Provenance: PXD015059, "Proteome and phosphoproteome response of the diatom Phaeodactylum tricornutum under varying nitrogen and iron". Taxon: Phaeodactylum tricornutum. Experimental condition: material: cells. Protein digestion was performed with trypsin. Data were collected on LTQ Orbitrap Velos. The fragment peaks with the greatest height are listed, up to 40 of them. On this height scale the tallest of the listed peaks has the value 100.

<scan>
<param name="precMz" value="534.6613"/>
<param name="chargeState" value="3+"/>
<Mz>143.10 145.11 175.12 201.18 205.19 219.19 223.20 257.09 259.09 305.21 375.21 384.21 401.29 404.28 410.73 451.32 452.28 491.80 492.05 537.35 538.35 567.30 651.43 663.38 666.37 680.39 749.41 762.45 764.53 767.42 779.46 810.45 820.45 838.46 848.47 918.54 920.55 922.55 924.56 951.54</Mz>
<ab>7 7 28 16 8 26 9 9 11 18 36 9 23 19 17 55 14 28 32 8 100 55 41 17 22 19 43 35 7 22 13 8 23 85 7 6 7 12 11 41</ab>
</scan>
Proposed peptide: [+304.2054]-FDISALLSK[+304.2054] (confident, 99%)
Calculated monoisotopic mass: 1600.9650 Da; Precursor mass error: -1.8 ppm; Backbone bonds with an ion: 8 of 8; Protein match: F-actin-capping protein subunit beta (PTTT1_LOCUS2610, A0A8J9SUW4); Position in protein: 158-166; Observed mass: 1600.962 Da
Fragment annotation: 538.35 y2; 838.46 b5; 451.32 y1; 567.30 b2; 749.41 b4-18; 951.54 b6; 651.43 y3; 820.45 b5-18; 767.42 b4; 680.39 b3; 305.21 cleaved tag; 452.28 b1